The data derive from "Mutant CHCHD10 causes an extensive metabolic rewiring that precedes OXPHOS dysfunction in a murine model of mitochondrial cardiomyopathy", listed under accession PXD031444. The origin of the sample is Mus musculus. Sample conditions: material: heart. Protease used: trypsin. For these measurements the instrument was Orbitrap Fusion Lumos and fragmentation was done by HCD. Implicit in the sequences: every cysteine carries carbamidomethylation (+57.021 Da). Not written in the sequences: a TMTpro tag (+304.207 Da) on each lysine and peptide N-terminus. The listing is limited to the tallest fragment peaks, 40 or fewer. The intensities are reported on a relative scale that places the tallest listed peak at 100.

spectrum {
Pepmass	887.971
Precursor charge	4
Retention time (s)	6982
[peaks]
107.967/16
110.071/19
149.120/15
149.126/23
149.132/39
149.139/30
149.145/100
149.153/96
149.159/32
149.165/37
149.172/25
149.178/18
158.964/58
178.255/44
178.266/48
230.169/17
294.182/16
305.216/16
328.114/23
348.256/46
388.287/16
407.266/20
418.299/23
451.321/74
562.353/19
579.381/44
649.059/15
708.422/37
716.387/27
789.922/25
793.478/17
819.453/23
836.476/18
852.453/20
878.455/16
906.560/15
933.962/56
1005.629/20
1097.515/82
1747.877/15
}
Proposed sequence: LLFDLVCHEFCQPDDPPVILQEQK
Posterior probability: 99%
Protein: Protein SAAL1 (Saal1, Q9D2C2)
Matched peaks:
1097.515,b15 2+
451.321,y1
933.962,b12 2+
579.381,y2
708.422,y3
716.387,b9 2+
789.922,b10 2+
819.453,y4-NH3
328.114,internal PDD
418.299,b1
1005.629,b6
407.266,internal PPVI
562.353,y2-NH3
110.071,imm. H
836.476,y4
793.478,b4
294.182,internal PPV
305.216,whole tag
906.560,b5